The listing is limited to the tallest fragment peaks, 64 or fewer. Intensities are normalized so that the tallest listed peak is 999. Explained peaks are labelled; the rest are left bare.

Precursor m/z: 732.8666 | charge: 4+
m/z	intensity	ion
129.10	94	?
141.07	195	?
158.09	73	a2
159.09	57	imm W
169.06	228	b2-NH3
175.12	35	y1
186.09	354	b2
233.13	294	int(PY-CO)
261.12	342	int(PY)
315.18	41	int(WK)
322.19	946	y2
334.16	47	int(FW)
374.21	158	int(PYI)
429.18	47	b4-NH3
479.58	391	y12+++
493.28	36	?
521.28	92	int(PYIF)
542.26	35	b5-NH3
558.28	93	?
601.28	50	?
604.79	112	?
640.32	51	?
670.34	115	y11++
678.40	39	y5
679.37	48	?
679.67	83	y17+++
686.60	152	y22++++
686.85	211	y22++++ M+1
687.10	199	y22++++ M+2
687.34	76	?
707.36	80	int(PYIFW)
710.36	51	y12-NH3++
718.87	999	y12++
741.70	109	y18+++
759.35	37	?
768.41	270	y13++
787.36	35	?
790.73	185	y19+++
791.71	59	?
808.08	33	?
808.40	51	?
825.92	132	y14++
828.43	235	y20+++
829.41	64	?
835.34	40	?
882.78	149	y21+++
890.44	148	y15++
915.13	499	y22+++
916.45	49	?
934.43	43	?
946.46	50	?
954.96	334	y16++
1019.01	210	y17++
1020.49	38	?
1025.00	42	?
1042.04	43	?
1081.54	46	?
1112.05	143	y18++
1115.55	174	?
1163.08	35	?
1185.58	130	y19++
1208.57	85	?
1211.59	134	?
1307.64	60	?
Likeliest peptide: ANPYIFWKEEDVPGGFERDIKDFR
P(correct): 99%
Modifications: none
Error: +4.5 ppm
Explained intensity: 80%
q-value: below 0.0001
Source protein: Dissimilatory sulfite reductase alpha subunit (SAMN02745219_00872, A0A1M6D9M2)
Residues: 443-466
Observed mass: 2927.437 Da
Residues the ladder does not order: A1-N2, G14-D19, I20-D22

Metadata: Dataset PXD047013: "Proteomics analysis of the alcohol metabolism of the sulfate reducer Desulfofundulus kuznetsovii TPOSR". Source species: Desulfofundulus sp. TPOSR. Sample details: strain: TPOSR (DSM 110707); genome: GCF_011393055.1; material: cells; treatment: lactate (20 mM) as electron donor; time: mid-exponential phase. Protein cleavage by trypsin. The measurements used Orbitrap Exploris 480 as the mass spectrometer and HCD for fragmentation.